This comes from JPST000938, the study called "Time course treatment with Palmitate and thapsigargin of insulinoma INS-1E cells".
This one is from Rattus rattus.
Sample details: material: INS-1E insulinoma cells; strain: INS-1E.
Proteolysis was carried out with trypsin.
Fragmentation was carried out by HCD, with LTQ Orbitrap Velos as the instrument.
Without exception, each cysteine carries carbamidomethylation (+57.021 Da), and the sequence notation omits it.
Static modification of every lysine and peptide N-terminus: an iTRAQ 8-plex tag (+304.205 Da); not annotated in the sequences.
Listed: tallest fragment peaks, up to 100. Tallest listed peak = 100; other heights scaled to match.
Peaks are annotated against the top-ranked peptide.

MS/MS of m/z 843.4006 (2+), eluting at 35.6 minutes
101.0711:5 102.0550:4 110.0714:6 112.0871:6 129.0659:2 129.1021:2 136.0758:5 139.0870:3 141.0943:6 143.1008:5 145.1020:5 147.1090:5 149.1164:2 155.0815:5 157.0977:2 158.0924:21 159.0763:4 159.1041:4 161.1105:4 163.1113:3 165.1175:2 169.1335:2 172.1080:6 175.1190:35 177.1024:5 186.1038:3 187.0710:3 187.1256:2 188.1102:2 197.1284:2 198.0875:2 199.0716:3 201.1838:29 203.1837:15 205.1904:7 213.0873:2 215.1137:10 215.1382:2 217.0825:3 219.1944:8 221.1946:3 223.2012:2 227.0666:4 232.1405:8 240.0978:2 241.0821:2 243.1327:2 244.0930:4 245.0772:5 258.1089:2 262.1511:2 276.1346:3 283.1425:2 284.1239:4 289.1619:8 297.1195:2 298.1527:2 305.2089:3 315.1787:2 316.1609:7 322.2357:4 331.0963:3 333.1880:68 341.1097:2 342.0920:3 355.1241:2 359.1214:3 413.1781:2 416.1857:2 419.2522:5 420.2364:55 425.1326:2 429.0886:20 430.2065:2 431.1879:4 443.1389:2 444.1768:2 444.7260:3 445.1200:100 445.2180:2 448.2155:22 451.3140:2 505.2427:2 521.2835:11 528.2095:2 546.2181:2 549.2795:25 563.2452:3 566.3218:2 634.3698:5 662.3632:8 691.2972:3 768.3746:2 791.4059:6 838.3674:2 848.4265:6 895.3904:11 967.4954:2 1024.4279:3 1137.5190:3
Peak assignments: 101.0711: immonium Q, 102.0550: immonium E, 112.0871: immonium R-NH3, 158.0924: y1-NH3, 159.0763: internal-TG, 175.1190: y1, 187.0710: internal-EG, 199.0716: internal-DT-H2O, 215.1137: y2-NH3, 215.1382: internal-EL-CO, 217.0825: internal-DT, 232.1405: y2, 243.1327: internal-EL, 244.0930: internal-QD, 276.1346: internal-FQ, 305.2089: cleaved tag, 315.1787: y3-H2O, 316.1609: y3-NH3, 333.1880: y3, 359.1214: internal-QDD, 420.2364: b1, 430.2065: y4-H2O, 431.1879: y4-NH3, 448.2155: y4, 521.2835: a2, 546.2181: y5-NH3, 549.2795: b2, 563.2452: y5, 634.3698: a3, 662.3632: b3, 691.2972: y6, 791.4059: b4, 838.3674: y7, 848.4265: b5, 895.3904: y8, 1024.4279: y9, 1137.5190: y10
Best match: DELEGFQDDTGR
Assignment confidence: 99%
Chemical formula: C63[13C]7H108N19[15N]O28 | Calculated mass: 1684.7847 Da | Mass error: +1.1 ppm | Precursor neutral mass: 1684.787 Da | Order not shown by the fragments: none